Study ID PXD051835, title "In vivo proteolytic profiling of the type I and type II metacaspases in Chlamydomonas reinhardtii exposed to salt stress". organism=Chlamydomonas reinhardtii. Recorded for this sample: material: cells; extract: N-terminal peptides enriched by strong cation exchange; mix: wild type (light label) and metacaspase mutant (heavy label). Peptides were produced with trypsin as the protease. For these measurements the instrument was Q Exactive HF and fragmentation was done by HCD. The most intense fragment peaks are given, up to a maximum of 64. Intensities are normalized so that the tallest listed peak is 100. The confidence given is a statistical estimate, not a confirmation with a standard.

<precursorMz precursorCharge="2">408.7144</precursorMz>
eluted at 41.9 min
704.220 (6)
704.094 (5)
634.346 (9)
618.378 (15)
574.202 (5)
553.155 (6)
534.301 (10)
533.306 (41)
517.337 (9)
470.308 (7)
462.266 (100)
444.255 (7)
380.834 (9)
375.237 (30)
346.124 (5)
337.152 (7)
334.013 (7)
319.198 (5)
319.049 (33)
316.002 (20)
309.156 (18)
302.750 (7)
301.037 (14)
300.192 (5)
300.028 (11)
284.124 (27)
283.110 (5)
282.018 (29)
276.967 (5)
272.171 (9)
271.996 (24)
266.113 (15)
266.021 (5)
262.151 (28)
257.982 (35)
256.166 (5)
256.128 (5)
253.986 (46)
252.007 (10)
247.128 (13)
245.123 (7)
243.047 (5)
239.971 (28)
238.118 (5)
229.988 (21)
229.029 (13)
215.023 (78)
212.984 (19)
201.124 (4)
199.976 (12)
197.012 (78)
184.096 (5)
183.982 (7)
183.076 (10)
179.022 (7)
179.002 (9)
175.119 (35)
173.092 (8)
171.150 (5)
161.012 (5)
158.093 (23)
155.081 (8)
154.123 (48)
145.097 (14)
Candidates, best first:
1) [-17.0265]-QATASLSR | 99%
Modifications: cyclisation to pyroglutamate on the N-terminus
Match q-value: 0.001
Protein: Uncharacterized protein (CHLRE_06g259100v5, A0A2K3DMK6)
Protein positions: 640-647
Residues the ladder does not order: Q1-A2
Ions assigned:
704.220 (6) (unassigned)
704.094 (5) (unassigned)
634.346 (9) (y6)
618.378 (15) (unassigned)
574.202 (5) (unassigned)
553.155 (6) (unassigned)
534.301 (10) (unassigned)
533.306 (41) (y5)
517.337 (9) (unassigned)
470.308 (7) (unassigned)
462.266 (100) (y4)
444.255 (7) (y4-18)
380.834 (9) (unassigned)
375.237 (30) (y3)
346.124 (5) (unassigned)
337.152 (7) (b4-18)
334.013 (7) (unassigned)
319.198 (5) (unassigned)
319.049 (33) (unassigned)
316.002 (20) (unassigned)
309.156 (18) (unassigned)
302.750 (7) (unassigned)
301.037 (14) (unassigned)
300.192 (5) (unassigned)
300.028 (11) (unassigned)
284.124 (27) (b3)
283.110 (5) (unassigned)
282.018 (29) (unassigned)
276.967 (5) (unassigned)
272.171 (9) (unassigned)
271.996 (24) (unassigned)
266.113 (15) (b3-18)
266.021 (5) (unassigned)
262.151 (28) (y2)
257.982 (35) (unassigned)
256.166 (5) (unassigned)
256.128 (5) (a3)
253.986 (46) (unassigned)
252.007 (10) (unassigned)
247.128 (13) (unassigned)
245.123 (7) (y2-17)
243.047 (5) (unassigned)
239.971 (28) (unassigned)
238.118 (5) (unassigned)
229.988 (21) (unassigned)
229.029 (13) (unassigned)
215.023 (78) (unassigned)
212.984 (19) (unassigned)
201.124 (4) (unassigned)
199.976 (12) (unassigned)
197.012 (78) (unassigned)
184.096 (5) (unassigned)
183.982 (7) (unassigned)
183.076 (10) (b2)
179.022 (7) (unassigned)
179.002 (9) (unassigned)
175.119 (35) (y1)
173.092 (8) (unassigned)
171.150 (5) (unassigned)
161.012 (5) (unassigned)
158.093 (23) (y1-17)
155.081 (8) (a2)
154.123 (48) (unassigned)
145.097 (14) (unassigned)